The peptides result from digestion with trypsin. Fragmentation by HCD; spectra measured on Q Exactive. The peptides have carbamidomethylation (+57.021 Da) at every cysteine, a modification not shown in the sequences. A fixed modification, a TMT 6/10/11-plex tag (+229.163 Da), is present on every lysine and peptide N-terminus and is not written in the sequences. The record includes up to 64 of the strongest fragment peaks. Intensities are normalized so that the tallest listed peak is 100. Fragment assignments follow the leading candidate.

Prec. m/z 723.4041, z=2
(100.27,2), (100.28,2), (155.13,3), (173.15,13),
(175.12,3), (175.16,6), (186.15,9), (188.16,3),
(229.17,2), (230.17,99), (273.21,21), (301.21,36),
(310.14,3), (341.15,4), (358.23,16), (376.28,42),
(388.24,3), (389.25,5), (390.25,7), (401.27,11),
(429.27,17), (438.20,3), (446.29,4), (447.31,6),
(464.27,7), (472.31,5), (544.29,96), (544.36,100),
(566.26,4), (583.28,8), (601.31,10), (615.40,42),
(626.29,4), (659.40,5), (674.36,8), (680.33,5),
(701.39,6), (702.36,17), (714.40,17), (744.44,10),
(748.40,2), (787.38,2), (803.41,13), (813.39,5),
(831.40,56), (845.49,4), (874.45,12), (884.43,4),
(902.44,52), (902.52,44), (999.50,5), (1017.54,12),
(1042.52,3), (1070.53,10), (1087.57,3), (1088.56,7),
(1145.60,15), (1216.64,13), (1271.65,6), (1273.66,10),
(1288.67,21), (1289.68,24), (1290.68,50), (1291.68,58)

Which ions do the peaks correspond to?
376.28 (y1); 447.31 (y2); 544.36 (y3); 615.40 (y4); 744.44 (y5); 845.49 (y6); 902.52 (y7); 1017.54 (y8); 1145.60 (y10); 301.21 (b1); 358.23 (b2); 429.27 (b3); 544.29 (b4); 601.31 (b5); 702.36 (b6); 831.40 (b7); 902.44 (b8); 999.50 (b9); 1070.53 (b10); 813.39 (b7-H2O); 884.43 (b8-H2O); 273.21 (a1); 401.27 (a3); 674.36 (a6); 803.41 (a7); 874.45 (a8); 714.40 (prec-H2O^2); 230.17 (cleaved tag)

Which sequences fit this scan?
AGADGTEAPAK
Confidence in the match: secure, 99%

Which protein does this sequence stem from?
Spliceosome RNA helicase Ddx39b (Ddx39b, Q63413), residues 22 to 32.

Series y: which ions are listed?
y1, y2, y3, y4, y5, y6, y7, y8 and y10.

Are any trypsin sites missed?
No, none.